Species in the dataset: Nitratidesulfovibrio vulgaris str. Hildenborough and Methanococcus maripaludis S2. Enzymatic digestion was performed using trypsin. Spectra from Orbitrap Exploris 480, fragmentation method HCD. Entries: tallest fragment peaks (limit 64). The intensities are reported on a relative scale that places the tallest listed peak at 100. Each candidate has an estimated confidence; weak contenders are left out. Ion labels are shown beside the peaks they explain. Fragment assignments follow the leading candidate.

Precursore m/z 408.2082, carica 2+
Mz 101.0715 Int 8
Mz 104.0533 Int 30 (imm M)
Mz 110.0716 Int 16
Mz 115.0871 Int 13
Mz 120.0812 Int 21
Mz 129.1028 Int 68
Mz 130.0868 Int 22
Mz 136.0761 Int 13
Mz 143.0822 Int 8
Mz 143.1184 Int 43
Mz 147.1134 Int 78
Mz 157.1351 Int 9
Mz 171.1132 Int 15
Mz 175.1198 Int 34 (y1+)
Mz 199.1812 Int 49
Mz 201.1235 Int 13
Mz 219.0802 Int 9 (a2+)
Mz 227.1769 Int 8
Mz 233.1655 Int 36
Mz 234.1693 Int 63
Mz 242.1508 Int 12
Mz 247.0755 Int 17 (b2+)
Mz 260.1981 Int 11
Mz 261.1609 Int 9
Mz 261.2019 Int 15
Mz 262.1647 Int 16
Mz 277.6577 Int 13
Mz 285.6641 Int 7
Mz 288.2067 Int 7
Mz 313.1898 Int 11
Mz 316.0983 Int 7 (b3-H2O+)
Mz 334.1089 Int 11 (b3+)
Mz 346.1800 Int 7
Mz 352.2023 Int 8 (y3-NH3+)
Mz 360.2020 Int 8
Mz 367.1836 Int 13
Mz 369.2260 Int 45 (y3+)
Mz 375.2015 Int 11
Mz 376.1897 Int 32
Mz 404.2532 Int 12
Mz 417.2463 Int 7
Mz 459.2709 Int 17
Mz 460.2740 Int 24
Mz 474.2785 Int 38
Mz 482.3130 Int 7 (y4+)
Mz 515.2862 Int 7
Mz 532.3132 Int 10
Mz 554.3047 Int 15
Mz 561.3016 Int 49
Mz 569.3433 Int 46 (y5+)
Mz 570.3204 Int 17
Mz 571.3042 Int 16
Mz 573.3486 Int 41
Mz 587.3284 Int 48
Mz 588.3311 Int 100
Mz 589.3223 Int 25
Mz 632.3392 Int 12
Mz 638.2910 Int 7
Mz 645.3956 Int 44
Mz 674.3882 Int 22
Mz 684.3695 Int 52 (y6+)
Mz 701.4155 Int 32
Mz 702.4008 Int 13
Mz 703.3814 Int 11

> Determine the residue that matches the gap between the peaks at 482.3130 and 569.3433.
Observed 87.0303, residue mass 87.0320, matched to serine (S).

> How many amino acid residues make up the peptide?
Peptide length = 7 residues.

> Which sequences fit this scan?
1. MDSLPPR (0.99)

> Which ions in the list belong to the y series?
y1, y3, y4, y5 and y6.